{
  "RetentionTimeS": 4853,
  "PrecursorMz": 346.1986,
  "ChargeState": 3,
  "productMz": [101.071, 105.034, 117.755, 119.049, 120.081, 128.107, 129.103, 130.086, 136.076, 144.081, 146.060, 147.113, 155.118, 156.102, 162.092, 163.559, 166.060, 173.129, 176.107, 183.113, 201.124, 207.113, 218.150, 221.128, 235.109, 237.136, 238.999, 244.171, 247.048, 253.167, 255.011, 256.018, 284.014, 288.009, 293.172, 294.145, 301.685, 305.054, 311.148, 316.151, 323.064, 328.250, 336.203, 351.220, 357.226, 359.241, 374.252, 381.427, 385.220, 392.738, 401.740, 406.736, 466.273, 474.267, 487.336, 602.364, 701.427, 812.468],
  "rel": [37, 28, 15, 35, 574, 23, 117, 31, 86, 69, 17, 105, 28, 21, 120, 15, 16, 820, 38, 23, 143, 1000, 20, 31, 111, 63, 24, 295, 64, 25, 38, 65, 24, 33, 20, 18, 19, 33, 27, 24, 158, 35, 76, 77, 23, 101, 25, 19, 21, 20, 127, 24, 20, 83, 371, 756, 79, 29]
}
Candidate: SFTVDIRAK
Certainty: almost certain, 99%
Mods: none
Monoisotopic mass: 1035.5713 Da
Precursor mass error: +2.6 ppm
Explained intensity: 63%
Source protein: Vigilin (HDLBP, Q00341)
Stretches of unproven order: S1-F2
Fragment annotation:
immonium F 120.081
y1-H2O 129.103
y1-NH3 130.086
y1 147.113
y2-NH3 201.124
a2 207.113
y2 218.150
b2 235.109
y4^2 244.171
y5-NH3^2 293.172
y5^2 301.685
internal-TVD 316.151
y6^2 351.220
y3-NH3 357.226
y3 374.252
internal-DIR 385.220
y7-H2O^2 392.738
y7^2 401.740
y8-H2O^2 466.273
y4 487.336
y5 602.364
y6 701.427

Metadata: Sample from Homo sapiens. Sample details: method: Q Exactive, LC-MS/MS. For digestion, trypsin was used. For these spectra the fragmentation method was HCD.